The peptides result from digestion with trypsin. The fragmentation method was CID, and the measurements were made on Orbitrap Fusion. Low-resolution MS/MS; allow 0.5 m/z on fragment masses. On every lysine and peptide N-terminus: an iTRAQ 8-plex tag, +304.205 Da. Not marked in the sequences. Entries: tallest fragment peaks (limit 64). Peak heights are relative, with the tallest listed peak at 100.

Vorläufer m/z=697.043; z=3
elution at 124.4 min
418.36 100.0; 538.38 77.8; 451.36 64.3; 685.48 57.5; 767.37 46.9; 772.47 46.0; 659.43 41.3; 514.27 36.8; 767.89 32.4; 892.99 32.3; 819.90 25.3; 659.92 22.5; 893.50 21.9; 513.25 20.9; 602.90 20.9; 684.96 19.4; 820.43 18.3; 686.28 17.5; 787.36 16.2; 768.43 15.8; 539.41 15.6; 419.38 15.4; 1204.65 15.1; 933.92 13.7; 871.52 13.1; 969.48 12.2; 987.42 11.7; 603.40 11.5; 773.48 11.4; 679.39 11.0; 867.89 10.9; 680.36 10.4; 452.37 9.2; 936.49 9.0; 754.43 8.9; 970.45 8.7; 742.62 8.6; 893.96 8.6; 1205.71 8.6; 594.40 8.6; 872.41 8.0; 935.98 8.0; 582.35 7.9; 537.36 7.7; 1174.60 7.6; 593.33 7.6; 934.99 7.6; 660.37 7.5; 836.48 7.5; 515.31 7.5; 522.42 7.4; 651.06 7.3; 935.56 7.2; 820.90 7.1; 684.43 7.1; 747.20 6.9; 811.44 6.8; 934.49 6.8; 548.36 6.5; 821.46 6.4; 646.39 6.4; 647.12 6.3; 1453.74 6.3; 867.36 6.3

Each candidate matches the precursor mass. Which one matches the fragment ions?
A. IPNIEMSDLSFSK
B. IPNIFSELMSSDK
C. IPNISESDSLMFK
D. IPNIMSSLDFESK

IPNIEMSDLSFSK, candidate A. Series b and y, matched ions: 10 for A, 6 for B, 6 for C and 6 for D.

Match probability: 0.99
Fragment assignments:
451.36  y1 +K
538.38  y2 +S
685.48  y3 +F
772.47  y4 +S
836.48  y12^2
418.36  b1 +I
742.62  b4 +PNI
871.52  b5 +E
1204.65  b8 +MSD
602.90  b8^2
659.43  b9^2 +L
819.90  b12^2 +SFS
754.43  y4-H2O
767.37  b11-H2O^2
419.38  b1 iso1
452.37  y1 iso1
539.41  y2 iso1
686.28  y3 iso1
773.48  y4 iso1
872.41  b5 iso1
1205.71  b8 iso1